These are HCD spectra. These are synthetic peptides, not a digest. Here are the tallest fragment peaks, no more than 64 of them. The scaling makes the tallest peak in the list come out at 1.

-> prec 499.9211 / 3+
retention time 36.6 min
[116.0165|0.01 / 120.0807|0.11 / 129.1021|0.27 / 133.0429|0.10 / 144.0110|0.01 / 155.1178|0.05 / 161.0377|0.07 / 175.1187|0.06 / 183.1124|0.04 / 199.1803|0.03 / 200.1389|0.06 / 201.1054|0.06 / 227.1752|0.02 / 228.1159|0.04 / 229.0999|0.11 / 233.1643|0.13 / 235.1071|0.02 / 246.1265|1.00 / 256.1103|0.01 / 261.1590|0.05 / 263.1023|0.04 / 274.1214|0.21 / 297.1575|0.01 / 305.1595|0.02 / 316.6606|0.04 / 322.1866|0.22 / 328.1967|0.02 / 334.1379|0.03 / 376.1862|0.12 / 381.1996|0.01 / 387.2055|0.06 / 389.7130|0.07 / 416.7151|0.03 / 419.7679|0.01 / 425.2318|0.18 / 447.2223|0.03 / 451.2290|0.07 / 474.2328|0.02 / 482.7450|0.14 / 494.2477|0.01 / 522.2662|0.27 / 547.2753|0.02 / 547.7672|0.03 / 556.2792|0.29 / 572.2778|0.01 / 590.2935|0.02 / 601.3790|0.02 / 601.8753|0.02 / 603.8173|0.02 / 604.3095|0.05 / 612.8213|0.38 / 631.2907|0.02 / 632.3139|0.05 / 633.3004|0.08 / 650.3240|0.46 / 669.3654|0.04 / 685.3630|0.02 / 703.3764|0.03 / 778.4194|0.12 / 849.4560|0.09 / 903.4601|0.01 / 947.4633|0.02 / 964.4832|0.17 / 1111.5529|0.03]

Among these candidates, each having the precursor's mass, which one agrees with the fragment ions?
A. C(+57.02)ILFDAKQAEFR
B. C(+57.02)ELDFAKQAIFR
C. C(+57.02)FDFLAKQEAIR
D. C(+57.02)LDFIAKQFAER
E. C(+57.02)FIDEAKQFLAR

Option A. Per candidate, the matched b and y ions number 17 for A, 3 for B, 2 for C, 10 for D and 2 for E.

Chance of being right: 0.99
Fragment matches: 175.1187: y1, 322.1866: y2, 451.2290: y3, 522.2662: y4, 650.3240: y5, 778.4194: y6, 389.7130: y6 2+, 849.4560: y7, 425.2318: y7 2+, 964.4832: y8, 482.7450: y8 2+, 1111.5529: y9, 556.2792: y9 2+, 612.8213: y10 2+, 669.3654: y11 2+, 274.1214: b2, 387.2055: b3, 305.1595: y2-NH3, 632.3139: y5-H2O, 633.3004: y5-NH3, 316.6606: y5-H2O 2+, 381.1996: y6-NH3 2+, 416.7151: y7-NH3 2+, 947.4633: y8-NH3, 474.2328: y8-NH3 2+, 547.2753: y9-H2O 2+, 547.7672: y9-NH3 2+, 603.8173: y10-H2O 2+, 604.3095: y10-NH3 2+, 256.1103: b2-H2O, 631.2907: b5-H2O, 133.0429: a1, 246.1265: a2, 494.2477: parent-NH3 3+, 199.1803: int(IL-CO), 200.1389: int(AK), 227.1752: int(IL), 233.1643: int(LF-CO), 235.1071: int(FD-CO), 261.1590: int(LF), 263.1023: int(FD), 328.1967: int(AKQ), 334.1379: int(FDA), 376.1862: int(LFD), 447.2223: int(LFDA), 120.0807: imm. F